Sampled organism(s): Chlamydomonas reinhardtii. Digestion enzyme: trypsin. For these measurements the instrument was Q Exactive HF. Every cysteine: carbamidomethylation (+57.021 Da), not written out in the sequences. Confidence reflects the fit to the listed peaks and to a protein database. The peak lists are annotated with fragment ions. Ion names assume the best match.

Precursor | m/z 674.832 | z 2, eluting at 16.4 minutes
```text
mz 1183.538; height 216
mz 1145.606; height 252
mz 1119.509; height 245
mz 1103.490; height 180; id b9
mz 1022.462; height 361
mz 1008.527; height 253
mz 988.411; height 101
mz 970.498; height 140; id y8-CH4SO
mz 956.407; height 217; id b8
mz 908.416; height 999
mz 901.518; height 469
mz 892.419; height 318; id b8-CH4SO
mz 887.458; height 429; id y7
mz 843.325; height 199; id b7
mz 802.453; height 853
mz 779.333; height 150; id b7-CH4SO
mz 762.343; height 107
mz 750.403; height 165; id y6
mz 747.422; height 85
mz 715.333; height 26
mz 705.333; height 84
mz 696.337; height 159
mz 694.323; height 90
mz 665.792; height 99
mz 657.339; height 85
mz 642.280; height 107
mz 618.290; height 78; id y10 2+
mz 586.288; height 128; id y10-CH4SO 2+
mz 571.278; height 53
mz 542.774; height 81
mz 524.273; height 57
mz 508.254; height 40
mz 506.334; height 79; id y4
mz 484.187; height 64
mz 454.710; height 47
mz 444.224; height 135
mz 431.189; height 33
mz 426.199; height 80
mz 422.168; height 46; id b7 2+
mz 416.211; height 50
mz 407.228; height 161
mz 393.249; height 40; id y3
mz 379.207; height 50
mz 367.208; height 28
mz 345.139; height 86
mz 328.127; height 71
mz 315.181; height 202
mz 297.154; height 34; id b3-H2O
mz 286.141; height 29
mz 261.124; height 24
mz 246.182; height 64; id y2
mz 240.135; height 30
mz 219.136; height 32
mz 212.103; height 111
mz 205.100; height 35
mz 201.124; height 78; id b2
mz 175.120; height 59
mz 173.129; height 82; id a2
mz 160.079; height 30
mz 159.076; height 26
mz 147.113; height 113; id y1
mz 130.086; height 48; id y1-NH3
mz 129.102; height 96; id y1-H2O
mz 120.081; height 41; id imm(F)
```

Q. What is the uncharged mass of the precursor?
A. 1347.649 Da, where the mass equals 2 times (m/z − 1.00728).

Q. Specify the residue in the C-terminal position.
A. Residue: lysine (K).

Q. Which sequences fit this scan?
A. LSNM[+15.9949]HEDLFVK (99%)

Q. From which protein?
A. Transaldolase (CHLRE_01g032650v5, A0A2K3E6V1), residues 347 to 357.